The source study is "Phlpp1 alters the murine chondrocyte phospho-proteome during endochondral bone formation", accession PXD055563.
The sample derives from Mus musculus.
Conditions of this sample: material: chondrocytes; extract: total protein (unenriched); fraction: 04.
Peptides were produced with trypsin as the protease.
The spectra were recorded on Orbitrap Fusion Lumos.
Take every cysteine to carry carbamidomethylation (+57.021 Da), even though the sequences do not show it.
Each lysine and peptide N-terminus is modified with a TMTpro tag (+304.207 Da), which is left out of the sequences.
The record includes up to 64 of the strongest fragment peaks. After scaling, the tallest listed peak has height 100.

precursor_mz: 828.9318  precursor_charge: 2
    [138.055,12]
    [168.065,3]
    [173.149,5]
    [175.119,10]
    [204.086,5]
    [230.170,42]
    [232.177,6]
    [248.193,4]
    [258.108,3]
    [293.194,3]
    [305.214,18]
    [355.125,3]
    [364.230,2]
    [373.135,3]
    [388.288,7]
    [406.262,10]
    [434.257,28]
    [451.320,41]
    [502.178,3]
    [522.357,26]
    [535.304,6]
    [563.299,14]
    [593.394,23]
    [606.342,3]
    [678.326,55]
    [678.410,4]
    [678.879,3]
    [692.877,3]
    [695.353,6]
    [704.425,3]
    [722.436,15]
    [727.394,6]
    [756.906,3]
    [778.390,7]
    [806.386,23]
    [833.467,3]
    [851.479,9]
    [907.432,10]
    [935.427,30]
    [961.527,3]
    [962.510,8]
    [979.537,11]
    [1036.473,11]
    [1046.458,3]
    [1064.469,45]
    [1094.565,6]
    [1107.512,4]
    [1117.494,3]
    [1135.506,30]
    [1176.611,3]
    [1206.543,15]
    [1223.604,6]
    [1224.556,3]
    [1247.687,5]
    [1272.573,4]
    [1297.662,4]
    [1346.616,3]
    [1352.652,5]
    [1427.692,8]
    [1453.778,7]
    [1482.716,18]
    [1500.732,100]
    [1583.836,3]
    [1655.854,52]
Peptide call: EEDQEEAAK, high, 99%
Modifications: only the fixed ones
Chemical formula: C57[13C]14H115N13[15N]4O27
Share of listed intensity explained: 58%
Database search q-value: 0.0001
Protein: Ribosome biogenesis regulatory protein homolog (Rrs1, Q9CYH6)
Residues: 294-302
Protein's organism: Mus musculus
Observed mass: 1655.849 Da
Order not fixed by the main ion series: none
Fragment matches: 258.108 int QE, 305.214 cleaved tag, 355.125 int EDQ-H2O, 373.135 int EDQ, 406.262 a1, 434.257 b1, 451.320 y1, 502.178 int EDQE, 522.357 y2, 535.304 a2, 563.299 b2, 593.394 y3, 678.326 b3, 704.425 y4-H2O, 722.436 y4, 778.390 a4, 806.386 b4, 833.467 y5-H2O, 851.479 y5, 907.432 a5, 935.427 b5, 961.527 y6-H2O, 962.510 y6-NH3, 979.537 y6, 1036.473 a6, 1046.458 b6-H2O, 1064.469 b6, 1094.565 y7, 1107.512 a7, 1117.494 b7-H2O, 1135.506 b7, 1206.543 b8, 1223.604 y8